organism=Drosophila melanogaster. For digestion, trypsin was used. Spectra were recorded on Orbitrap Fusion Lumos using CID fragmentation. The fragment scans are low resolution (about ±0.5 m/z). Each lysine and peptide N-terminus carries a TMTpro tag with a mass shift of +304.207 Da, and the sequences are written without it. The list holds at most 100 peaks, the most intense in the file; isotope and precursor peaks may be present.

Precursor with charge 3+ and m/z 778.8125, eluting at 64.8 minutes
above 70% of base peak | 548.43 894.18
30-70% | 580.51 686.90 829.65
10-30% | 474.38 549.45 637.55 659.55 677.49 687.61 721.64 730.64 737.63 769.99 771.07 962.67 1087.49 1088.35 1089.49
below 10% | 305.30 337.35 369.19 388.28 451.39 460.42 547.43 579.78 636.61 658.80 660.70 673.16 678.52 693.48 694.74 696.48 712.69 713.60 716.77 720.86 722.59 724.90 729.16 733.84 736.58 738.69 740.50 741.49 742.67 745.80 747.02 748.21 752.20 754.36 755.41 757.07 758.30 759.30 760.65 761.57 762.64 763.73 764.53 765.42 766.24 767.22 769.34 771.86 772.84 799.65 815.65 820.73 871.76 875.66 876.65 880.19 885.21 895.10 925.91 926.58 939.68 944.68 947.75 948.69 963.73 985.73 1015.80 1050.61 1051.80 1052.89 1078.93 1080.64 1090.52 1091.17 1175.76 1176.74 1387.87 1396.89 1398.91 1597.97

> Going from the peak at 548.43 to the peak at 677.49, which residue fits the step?
Between the peaks lies a gap of 129.06, matching glutamate (E), for which the residue mass is 129.04.

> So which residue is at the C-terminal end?
Lysine, symbol K.

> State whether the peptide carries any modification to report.
None to report.

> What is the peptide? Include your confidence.
KPLPDNVSVVEPK (firm)

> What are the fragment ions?
ion	m/z
y1	451.39
b3++	474.38
y2	548.43
y2 isotope	549.45
b5++	580.51
b6++	637.55
y3-H2O	659.55
y3-H2O isotope	660.70
y3	677.49
y3 isotope	678.52
b7++	686.90
b8-H2O++	721.64
b8++	730.64
b1	737.63
b1 isotope	738.69
b9-H2O++	771.07
y12++	799.65
b10++	829.65
y5	875.66
y5 isotope	876.65
b11++	894.18
y6-H2O	944.68
b3	947.75
b3 isotope	948.69
y6	962.67
y6 isotope	963.73
y8	1175.76
y8 isotope	1176.74
y10	1387.87
y12	1597.97

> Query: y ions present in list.
y1, y2, y3, y5, y6, y8, y10 and y12.

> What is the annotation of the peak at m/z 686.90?
The ion at m/z 686.90 is b7++, corresponding to the first 7 residues (KPLPDNV), charge 2+.